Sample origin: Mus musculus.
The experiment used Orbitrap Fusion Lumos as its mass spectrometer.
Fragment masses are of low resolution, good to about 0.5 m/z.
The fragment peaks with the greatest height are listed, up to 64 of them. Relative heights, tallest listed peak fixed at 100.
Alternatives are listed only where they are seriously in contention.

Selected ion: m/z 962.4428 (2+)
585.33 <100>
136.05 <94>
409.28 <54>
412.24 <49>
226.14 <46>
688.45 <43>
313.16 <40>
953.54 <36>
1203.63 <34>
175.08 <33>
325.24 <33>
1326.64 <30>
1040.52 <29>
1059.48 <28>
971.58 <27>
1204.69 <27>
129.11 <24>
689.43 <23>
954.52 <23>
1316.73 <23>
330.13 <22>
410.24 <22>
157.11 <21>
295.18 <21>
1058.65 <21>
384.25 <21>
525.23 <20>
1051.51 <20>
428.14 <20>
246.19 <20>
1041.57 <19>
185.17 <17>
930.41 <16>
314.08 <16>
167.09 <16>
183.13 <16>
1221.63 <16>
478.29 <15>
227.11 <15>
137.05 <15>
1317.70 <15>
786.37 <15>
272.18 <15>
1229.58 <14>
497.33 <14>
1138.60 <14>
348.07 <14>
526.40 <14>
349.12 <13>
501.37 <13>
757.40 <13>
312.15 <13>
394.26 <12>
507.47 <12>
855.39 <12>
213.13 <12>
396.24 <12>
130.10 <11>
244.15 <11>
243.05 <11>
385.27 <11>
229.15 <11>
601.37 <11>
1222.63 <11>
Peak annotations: 136.05 imm Y, 157.11 a2 or y1-H2O, 167.09 b2-H2O, 175.08 y1, 185.17 b2, 295.18 b3-H2O or y2-NH3, 312.15 y2, 313.16 b3, 384.25 a4, 394.26 b4-H2O, 409.28 y3, 412.24 b4, 478.29 y4-H3PO4, 497.33 a5, 525.23 b5, 688.45 b6, 757.40 b7-H2O, 786.37 y6, 855.39 y7-H3PO4, 971.58 b9, 1040.52 b10-H3PO4, 1041.57 b10-H3PO4 isotope, 1051.51 y9-H3PO4, 1138.60 b10 or y10-H3PO4
Peptide: SPQVLYSPVS[Phospho]PLS[Phospho]PHR, fairly confident, 85%; alternatively SPQVLY[Phospho]SPVSPLS[Phospho]PHR, doubtful, 10%
Modifications: phosphorylation on S10 and phosphorylation on S13 | Chemical formula: C80H128N22O29P2 | Calculated mass: 1922.8693 Da | Intensity explained: 43% | Cleavages seen: 10 of 15 | Source protein: Protein bassoon (Bsn, O88737) | Position in protein: 2799-2814 | Organism: Mus musculus